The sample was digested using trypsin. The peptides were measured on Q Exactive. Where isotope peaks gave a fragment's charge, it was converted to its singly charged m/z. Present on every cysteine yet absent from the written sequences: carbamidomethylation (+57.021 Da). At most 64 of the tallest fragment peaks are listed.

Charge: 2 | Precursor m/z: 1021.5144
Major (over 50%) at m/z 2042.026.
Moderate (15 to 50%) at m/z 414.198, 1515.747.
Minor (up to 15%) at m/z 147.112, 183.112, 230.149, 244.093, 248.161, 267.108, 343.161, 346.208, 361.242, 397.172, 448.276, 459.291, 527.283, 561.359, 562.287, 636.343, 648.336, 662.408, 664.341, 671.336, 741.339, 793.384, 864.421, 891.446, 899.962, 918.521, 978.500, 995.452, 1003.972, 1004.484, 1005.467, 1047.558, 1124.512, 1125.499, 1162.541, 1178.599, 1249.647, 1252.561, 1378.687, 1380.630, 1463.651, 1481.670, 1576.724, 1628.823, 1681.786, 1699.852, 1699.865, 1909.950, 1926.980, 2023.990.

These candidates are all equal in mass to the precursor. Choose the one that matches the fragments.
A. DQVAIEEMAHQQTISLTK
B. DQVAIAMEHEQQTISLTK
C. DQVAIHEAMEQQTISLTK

Candidate C: DQVAIHEAMEQQTISLTK. In terms of matched b and y ions, the counts are 22 for A, 24 for B and 30 for C.

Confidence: 99%
Matched peaks: 2042.026 = parent+; 1515.747 = y13+; 414.198 = b4+; 343.161 = b3+; 448.276 = y4+; 244.093 = b2+; 1249.647 = y11+; 1378.687 = y12+; 1463.651 = b13-H2O+; 1628.823 = y14+; 664.341 = b6+; 793.384 = b7+; 248.161 = y2+; 864.421 = b8+; 1178.599 = y10+; 1699.865 = y15+; 527.283 = b5+; 1252.561 = b11+; 995.452 = b9+; 1909.950 = y17-NH3+; 1380.630 = b12+; 1124.512 = b10+; 899.962 = y16++; 147.112 = y1+; 561.359 = y5+; 361.242 = y3+; 1047.558 = y9+; 1926.980 = y17+; 267.108 = internal-HE; 662.408 = y6+; 918.521 = y8+; 741.339 = b13++; 397.172 = b4-NH3+; 636.343 = a6+; 1481.670 = b13+; 230.149 = y2-H2O+; 1681.786 = b15+